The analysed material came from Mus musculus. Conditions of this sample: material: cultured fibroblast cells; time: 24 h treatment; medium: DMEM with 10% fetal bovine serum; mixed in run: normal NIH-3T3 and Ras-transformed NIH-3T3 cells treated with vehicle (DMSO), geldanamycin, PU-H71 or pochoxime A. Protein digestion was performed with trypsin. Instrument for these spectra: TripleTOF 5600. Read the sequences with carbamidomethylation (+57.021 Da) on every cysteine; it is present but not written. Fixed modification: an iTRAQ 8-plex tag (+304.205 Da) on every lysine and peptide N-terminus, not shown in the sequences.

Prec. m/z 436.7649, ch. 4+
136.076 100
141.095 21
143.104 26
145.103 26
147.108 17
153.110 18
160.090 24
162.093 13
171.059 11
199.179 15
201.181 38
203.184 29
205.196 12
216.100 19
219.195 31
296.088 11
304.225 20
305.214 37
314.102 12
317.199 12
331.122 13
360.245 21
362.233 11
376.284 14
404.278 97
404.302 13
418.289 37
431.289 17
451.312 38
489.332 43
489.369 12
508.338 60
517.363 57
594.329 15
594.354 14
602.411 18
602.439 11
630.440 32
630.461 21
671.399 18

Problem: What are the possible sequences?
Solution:
* VLLLSQDYGK (prob. 99%)

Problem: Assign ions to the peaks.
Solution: Imm-Y 136.076, b1+ 404.278, y2+ 508.338, b2+ 517.363, y1+ 451.312, b3+ 630.440, y3+ 671.399, a1+ 376.284, int(SQD) 331.122, a2+ 489.369

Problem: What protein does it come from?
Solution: Spectrin beta chain, non-erythrocytic 1 (Sptbn1, Q62261), residues 549 to 558.